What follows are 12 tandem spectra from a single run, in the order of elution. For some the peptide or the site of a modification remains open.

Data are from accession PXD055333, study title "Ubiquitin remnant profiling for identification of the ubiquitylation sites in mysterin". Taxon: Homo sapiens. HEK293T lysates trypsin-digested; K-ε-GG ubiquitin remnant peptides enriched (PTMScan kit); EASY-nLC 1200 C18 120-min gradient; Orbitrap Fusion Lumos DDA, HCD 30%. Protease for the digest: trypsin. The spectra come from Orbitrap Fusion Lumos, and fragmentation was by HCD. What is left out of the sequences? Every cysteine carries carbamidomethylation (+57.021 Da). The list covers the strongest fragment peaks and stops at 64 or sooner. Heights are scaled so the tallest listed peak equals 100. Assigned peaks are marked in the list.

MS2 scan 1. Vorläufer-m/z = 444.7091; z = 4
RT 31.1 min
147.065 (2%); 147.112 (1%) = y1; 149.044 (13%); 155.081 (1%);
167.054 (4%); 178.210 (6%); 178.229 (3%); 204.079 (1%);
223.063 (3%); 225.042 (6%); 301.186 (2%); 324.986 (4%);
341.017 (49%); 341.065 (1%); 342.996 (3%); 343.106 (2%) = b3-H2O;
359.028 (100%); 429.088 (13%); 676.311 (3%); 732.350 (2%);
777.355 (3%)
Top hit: EACANENAHK[GG]DFKK
Probability correct: 0.30
Also possible: EACANENAHKDFK[GG]K 0.25
Same sequence; the site is what is uncertain.
Precursor neutral mass: 1774.807 Da

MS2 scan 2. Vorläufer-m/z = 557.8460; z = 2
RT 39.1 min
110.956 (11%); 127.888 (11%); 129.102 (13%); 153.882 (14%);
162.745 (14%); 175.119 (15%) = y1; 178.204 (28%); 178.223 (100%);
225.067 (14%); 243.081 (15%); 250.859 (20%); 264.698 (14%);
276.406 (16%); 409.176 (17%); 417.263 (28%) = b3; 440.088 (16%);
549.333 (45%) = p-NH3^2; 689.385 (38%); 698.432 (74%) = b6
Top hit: LFRPLAK[GG]R
Probability correct: 0.90
Also possible: nothing close
Formula: C51H87N17O11 | Source protein: Ceramide synthase 1 (CERS1, P27544) | Precursor neutral mass: 1113.677 Da

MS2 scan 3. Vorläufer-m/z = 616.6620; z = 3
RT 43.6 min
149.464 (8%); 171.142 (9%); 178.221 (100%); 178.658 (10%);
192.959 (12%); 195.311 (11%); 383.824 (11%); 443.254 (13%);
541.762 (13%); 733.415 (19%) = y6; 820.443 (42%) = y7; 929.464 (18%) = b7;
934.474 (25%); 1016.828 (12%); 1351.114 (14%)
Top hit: SK[GG]DKLDQVSSEIKEK
Probability correct: 0.35
Also possible: SKDK[GG]LDQVSSEIKEK 0.25
Same sequence; the site is what is uncertain.
Precursor neutral mass: 1846.964 Da

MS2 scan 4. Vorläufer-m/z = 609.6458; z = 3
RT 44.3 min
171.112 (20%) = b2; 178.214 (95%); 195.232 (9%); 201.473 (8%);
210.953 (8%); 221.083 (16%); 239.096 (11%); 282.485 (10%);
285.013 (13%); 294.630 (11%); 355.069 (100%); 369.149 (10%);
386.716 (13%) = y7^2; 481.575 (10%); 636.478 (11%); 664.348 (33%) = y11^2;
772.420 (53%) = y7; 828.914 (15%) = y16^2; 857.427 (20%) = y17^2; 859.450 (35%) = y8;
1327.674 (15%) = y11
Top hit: LGAGGGSPEK[GG]SPSAQELK
Probability correct: 0.90
Also possible: nothing close
Formula: C76H127N23O29 | Source protein: E3 ubiquitin-protein ligase CHIP (STUB1, Q9UNE7) | Precursor neutral mass: 1825.916 Da

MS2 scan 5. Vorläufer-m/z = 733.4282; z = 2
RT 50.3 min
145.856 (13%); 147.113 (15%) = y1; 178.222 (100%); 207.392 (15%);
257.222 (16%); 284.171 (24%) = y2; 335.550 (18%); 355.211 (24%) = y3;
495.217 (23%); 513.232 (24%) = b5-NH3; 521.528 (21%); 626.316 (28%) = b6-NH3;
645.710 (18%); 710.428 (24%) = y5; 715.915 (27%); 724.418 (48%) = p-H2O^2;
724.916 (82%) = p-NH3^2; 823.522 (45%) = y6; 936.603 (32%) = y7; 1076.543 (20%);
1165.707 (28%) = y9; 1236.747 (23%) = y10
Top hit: QTATQLLK[GG]LAHK
Probability correct: 0.99
Also possible: nothing close
Formula: C64H112N20O19 | Source protein: Large ribosomal subunit protein eL8 (RPL7A, P62424) | Precursor neutral mass: 1464.842 Da

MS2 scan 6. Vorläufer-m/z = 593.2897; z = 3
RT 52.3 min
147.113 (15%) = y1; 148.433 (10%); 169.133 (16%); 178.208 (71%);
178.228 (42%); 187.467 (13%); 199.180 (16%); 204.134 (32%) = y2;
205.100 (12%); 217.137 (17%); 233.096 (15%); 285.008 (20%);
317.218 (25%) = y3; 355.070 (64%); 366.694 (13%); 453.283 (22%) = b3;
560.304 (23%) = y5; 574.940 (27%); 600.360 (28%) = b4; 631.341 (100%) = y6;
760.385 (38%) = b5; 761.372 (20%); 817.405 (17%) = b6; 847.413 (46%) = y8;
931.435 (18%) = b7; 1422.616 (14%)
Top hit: K[GG]PLFCGNSEADQLGK
Probability correct: 0.99
Also possible: nothing close
Formula: C75H120N22O26S | Source protein: Cyclin-dependent kinase 4 (CDK4, P11802) | Precursor neutral mass: 1776.847 Da

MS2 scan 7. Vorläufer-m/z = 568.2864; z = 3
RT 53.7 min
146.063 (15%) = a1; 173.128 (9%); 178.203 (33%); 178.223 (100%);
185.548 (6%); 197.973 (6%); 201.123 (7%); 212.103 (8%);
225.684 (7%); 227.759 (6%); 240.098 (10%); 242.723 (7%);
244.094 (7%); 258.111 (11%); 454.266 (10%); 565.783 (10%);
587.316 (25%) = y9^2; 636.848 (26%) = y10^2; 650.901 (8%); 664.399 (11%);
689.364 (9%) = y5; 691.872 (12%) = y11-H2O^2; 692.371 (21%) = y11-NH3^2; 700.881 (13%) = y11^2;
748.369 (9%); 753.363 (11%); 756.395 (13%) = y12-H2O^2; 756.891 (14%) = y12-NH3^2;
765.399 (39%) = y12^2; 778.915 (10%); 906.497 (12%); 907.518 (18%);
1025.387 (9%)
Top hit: [Acetyl]-MEQVNELKEKGNK[GG]
Probability correct: 0.85
Also possible: nothing close
Formula: C70H119N21O26S | Source protein: Stress-induced-phosphoprotein 1 (STIP1, P31948) | Precursor neutral mass: 1701.837 Da

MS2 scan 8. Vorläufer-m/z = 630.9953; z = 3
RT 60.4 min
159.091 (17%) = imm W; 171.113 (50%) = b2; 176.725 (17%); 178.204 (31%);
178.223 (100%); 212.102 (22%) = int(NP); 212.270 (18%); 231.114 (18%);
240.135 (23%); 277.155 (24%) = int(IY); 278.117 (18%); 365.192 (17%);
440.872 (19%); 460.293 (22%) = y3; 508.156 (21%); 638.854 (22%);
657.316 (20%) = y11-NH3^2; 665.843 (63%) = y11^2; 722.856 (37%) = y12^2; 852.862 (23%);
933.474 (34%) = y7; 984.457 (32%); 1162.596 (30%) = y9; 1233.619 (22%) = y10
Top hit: AVIYNPATQADWTAK[GG]K
Probability correct: 0.75
Also possible: AVIYNPATQADWTAKK[GG] 0.15
Same sequence; the site is what is uncertain.
Source protein: Myosin-10 (MYH10, P35580) | Precursor neutral mass: 1889.964 Da

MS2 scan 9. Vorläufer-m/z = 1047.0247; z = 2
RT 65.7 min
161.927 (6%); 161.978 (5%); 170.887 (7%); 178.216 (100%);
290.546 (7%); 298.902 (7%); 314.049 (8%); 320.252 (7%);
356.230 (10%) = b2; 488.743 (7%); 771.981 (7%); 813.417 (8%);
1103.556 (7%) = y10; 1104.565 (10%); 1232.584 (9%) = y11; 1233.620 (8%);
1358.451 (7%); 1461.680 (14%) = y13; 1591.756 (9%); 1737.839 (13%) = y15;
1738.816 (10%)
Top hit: K[GG]LFETQESGDLNEELVK
Probability correct: 0.90
Also possible: nothing close
Formula: C90H145N23O34 | Source protein: E3 ubiquitin-protein ligase MIB1 (MIB1, Q86YT6) | Precursor neutral mass: 2092.035 Da

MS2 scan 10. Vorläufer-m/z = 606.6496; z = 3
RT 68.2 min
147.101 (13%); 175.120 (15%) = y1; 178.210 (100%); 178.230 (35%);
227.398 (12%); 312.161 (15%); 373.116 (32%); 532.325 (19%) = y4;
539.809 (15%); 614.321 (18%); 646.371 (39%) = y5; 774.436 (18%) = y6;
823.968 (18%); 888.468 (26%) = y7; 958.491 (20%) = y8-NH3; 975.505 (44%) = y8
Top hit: ENK[GG]FPLSNQNMLLR
Probability correct: 0.90
Also possible: nothing close
Formula: C78H128N24O24S | Source protein: Phospholipid-transporting ATPase ID (ATP8B2, P98198) | Precursor neutral mass: 1816.927 Da

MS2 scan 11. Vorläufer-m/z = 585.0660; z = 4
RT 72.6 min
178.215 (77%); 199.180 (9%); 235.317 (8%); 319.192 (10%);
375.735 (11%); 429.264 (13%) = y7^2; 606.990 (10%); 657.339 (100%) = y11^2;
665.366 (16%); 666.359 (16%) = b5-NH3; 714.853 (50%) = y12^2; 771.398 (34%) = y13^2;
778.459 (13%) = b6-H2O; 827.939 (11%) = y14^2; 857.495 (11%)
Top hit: QAK[GG]QLLIDPEDDVRDNILK
Probability correct: 0.90
Also possible: nothing close
Formula: C100H169N29O35 | Source protein: Cadherin-2 (CDH2, P19022) | Precursor neutral mass: 2336.235 Da

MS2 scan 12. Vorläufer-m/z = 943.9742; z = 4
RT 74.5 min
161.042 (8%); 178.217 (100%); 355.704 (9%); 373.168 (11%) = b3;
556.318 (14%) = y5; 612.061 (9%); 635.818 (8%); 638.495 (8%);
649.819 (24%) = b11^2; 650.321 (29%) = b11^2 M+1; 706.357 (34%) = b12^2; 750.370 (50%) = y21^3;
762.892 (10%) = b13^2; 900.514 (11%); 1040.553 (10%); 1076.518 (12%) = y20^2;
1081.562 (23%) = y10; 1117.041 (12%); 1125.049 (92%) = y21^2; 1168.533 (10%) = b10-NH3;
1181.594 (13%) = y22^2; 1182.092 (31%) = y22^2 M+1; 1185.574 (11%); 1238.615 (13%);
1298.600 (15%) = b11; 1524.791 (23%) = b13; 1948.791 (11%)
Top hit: KDEPK[GG]SGEEALIIPPDAVAVDCKDPDDVVPVGQR
Probability correct: 0.40
Also possible: K[GG]DEPKSGEEALIIPPDAVAVDCKDPDDVVPVGQR 0.20
Same sequence; the site is what is uncertain.
Precursor neutral mass: 3771.868 Da